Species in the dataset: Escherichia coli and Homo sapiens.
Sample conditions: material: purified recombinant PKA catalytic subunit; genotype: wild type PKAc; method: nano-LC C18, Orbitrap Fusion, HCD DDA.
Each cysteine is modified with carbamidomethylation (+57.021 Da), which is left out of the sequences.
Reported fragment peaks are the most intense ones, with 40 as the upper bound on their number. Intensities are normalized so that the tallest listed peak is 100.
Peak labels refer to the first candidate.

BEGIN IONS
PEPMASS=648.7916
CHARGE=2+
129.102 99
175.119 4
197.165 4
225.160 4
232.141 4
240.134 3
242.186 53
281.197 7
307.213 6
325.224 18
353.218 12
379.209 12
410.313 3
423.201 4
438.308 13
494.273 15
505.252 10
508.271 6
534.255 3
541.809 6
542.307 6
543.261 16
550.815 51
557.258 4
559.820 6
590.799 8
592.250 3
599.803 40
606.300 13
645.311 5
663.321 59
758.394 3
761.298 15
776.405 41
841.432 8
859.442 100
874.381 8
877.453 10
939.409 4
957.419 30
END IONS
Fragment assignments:
  175.119 y1
  232.141 y2
  379.209 y3
  761.298 y7
  874.381 y8
  592.250 y10(2+)
  242.186 b2
  423.201 b3
  505.252 y5-98
  606.300 y6-98
  663.321 y7-98
  776.405 y8-98
  957.419 y9-98
  543.261 y10-98(2+)
  225.160 b2-17
  325.224 b3-98
  438.308 b4-98
  599.803 parent-98(2+)
Suggested sequence: IKT[+79.9663]LGTGS[+79.9663]FGR
Match confidence: probable
Other contenders: IKT[+79.9663]LGT[+79.9663]GSFGR (unlikely)
Localization is not certain.
Modified residues: phosphorylation on T3 and phosphorylation on S8 | Molecular formula: C50H87N15O21P2 | Theoretical neutral mass: 1295.5676 Da | Mass error: +0.8 ppm | Intensity explained: 49% | Bond coverage: 7 of 10 | Order taken from the database: G5-S8